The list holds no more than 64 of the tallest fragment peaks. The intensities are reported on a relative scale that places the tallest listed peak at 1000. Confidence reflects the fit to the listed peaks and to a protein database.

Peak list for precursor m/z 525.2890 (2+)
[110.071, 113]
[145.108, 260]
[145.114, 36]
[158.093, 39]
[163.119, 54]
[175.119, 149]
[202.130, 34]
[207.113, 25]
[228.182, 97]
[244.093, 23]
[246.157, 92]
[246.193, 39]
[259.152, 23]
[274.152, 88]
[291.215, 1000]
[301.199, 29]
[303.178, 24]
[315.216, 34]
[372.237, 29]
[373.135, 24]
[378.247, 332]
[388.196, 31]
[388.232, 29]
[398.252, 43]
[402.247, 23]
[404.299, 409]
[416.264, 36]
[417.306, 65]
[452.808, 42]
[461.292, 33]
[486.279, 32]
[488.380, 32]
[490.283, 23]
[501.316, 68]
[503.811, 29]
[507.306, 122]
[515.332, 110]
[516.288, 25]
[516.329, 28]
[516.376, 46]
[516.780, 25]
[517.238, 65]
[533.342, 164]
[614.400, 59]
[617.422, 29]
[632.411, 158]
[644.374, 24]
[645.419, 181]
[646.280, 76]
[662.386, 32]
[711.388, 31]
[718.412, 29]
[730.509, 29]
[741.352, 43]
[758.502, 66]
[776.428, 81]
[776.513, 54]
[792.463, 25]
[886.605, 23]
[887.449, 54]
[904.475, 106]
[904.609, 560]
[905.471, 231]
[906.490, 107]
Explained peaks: whole tag (145.11); b1 (202.13); y1 (291.22); a2 (303.18); b3 (388.20); y2-H2O (402.25); y3-H2O (515.33); precursor-H2O++ (516.29); precursor-NH3++ (516.78); b4 (517.24); y3 (533.34); y4-H2O (644.37); y4 (662.39); b6-H2O (741.35)
Call: (itraq4)-GEGEIEK(itraq4)
Est. probability: 0.65
Could also be: (itraq4)-GEGEEIK(itraq4) (prob. 0.15); other (prob. 0.20)
The order of two neighbouring residues is in doubt.
Precursor neutral mass: 1048.563 Da

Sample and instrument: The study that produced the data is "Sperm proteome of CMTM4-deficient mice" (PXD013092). In terms of species, the sample is from Mus musculus. Recorded for this sample: material: sperm; itraq mix: Cmtm4 knockout and wild type. The digestion used trypsin. Measurements were performed with Q Exactive as the instrument.